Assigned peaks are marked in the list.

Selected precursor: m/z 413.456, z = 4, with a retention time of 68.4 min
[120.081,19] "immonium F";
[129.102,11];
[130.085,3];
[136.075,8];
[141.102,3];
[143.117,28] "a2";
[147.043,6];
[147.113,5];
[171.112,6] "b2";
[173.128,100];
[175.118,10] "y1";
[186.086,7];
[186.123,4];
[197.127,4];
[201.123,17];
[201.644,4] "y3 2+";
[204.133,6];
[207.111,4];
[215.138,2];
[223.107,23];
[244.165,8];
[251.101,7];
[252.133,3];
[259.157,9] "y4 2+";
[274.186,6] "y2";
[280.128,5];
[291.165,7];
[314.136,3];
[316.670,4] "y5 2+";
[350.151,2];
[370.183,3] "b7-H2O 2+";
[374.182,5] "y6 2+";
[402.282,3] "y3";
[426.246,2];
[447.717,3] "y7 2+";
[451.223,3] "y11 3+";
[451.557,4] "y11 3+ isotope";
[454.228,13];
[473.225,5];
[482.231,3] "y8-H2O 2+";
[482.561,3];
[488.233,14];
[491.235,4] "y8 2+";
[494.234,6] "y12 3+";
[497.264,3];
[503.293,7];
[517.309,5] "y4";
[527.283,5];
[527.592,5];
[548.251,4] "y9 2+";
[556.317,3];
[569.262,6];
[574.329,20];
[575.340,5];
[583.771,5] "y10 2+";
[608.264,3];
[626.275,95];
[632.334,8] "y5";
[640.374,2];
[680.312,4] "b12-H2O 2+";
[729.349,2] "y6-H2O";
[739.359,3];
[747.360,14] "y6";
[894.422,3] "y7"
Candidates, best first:
1. AVEK[+57.0215]ANSFDDDKVR, toss-up
2. [+57.0215]-AVEKANSFDDDKVR, long shot
3. AVE[+57.0215]KANSFDDDKVR, long shot
These differ only in where the modification sits.
Neutral mass: 1649.795 Da

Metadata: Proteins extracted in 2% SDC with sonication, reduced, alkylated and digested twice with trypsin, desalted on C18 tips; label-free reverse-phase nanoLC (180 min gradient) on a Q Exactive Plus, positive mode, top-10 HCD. The sample: organism: Synechococcus; treatment: cyanophage infection. For digestion, trypsin was used. Fragmentation was carried out by HCD.